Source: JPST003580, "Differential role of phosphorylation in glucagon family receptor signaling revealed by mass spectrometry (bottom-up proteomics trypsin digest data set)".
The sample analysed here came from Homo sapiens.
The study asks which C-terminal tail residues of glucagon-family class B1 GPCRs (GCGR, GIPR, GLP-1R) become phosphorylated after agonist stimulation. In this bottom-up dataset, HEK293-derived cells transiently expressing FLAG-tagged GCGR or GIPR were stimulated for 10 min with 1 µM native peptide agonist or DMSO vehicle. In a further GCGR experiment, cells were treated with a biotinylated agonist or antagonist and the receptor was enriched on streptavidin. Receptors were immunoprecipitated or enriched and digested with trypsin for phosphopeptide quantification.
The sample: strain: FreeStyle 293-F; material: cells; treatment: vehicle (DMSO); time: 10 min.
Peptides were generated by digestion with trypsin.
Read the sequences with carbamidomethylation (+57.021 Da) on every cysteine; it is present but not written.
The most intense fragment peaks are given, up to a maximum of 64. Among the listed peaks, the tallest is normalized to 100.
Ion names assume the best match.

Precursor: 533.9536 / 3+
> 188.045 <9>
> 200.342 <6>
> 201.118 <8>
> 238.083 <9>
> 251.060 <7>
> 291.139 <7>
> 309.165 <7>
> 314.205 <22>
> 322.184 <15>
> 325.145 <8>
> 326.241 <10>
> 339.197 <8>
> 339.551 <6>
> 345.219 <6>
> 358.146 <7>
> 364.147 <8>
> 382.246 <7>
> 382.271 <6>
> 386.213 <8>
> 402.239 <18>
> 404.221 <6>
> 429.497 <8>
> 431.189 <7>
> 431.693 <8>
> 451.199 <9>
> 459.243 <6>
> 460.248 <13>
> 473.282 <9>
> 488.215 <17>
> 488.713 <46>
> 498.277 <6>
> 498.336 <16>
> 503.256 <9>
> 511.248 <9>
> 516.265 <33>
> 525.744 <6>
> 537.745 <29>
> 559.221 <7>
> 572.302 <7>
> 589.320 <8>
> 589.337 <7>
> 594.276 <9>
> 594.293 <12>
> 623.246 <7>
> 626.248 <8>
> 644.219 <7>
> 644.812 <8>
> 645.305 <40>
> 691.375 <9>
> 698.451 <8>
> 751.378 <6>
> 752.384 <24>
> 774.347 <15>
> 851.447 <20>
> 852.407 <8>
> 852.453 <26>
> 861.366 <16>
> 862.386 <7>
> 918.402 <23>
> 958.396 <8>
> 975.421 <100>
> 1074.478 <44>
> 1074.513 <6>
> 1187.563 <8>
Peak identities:
314.21	b3
322.18	y2
326.24	int LLV
431.19	y7^2+
459.24	y3
488.22	y9^2+
516.27	y4
537.75	y10^2+
594.29	y11^2+
645.31	y5
774.35	y6
861.37	y7
918.40	y8
958.40	y9-17
975.42	y9
1074.48	y10
1187.56	y11
Peptide call: SLLVLVGGSEEGHFR (prob. 0.99)
Modified residues: none
Molecular formula: C71H114N20O22
Calculated mass: 1598.8417 Da
Precursor mass error: -1.7 ppm
Bonds covered: 11 of 14
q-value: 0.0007
Taxon: Homo sapiens
Specificity: one end was not made by the enzyme
Residues whose order the peaks leave open: S1-L3, F14-R15